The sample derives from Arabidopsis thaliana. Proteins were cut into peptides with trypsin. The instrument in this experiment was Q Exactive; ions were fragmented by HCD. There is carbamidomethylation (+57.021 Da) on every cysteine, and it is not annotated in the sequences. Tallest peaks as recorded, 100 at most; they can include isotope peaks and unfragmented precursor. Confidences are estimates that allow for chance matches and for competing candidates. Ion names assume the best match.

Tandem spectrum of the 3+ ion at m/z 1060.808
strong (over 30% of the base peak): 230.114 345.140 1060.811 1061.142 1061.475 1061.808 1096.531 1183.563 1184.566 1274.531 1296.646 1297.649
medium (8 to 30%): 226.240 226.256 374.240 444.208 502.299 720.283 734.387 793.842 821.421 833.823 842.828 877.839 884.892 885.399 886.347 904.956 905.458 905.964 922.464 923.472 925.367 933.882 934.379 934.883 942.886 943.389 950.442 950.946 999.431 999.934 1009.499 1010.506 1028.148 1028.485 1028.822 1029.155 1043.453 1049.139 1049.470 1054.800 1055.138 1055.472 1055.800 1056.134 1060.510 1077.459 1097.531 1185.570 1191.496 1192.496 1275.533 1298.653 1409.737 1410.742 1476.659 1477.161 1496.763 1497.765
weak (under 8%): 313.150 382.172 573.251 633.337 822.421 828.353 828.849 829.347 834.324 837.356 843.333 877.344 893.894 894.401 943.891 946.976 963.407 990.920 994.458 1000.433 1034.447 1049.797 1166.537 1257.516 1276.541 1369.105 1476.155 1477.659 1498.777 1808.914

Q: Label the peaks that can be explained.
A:
374.240: y3
502.299: y4
633.337: y5
734.387: y6
821.421: y7
922.464: y8
1009.499: y9
1096.531: y10
1183.563: y11
1296.646: y12
1409.737: y13
1496.763: y14
1808.914: y17
904.956: y17++
1369.105: y24++
1476.155: y26++
230.114: b2
345.140: b3
444.208: b4
573.251: b5
720.283: b6
963.407: b8
1077.459: b9
1191.496: b10
842.828: b14++
886.347: b15++
942.886: b16++
999.431: b17++
1274.531: b23++
1166.537: y11-NH3
793.842: b14-H3PO4++
833.823: b14-H2O++
837.356: b15-H3PO4++
877.344: b15-H2O++
877.839: b15-NH3++
893.894: b16-H3PO4++
933.882: b16-H2O++
950.442: b17-H3PO4++
990.920: b17-NH3++
1028.148: p-H3PO4+++
1054.800: p-H2O+++
1060.811: p+++
313.150: internal-PSQ
822.421: y7 M+1
834.324: b14-H2O++ M+1
843.333: b14++ M+1
894.401: b16-H3PO4++ M+1
905.458: y17++ M+1
905.964: y17++ M+2
923.472: y8 M+1
934.379: b16-H2O++ M+1
934.883: b16-H2O++ M+2
943.389: b16++ M+1
943.891: b16++ M+2
950.946: b17-H3PO4++ M+1
999.934: b17++ M+1
1000.433: b17++ M+2
1010.506: y9 M+1
1028.485: p-H3PO4+++ M+1
1028.822: p-H3PO4+++ M+2
1029.155: p-H3PO4+++ M+3
1055.138: p-H2O+++ M+1
1055.472: p-H2O+++ M+2
1055.800: p-H2O+++ M+3
1061.142: p+++ M+1
1061.475: p+++ M+2
1061.808: p+++ M+3
1097.531: y10 M+1
1184.566: y11 M+1
1185.570: y11 M+2
1192.496: b10 M+1
1297.649: y12 M+1
1298.653: y12 M+2
1410.742: y13 M+1
1476.659: y26++ M+1
1477.161: y26++ M+2
1477.659: y26++ M+3
1497.765: y14 M+1
1498.777: y14 M+2

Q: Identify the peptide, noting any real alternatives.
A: TQDVEM[+15.9949]KDNNT[+79.9663]PSQSIISSSTSTMQNLK (0.99)

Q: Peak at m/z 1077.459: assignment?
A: You are looking at b9 at m/z 1077.459, which corresponds to the first 9 residues (TQDVEMKDN), charge 1+.

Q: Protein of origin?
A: 26S proteasome non-ATPase regulatory subunit 3 homolog A (RPN3A, Q9LNU4), residues 2 to 29 (shared; other genes: 3).

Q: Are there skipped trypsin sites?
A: The peptide has 1, after K7.

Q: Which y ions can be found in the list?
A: y3, y4, y5, y6, y7, y8, y9, y10, y11, y12, y13, y14, y17, y24 and y26.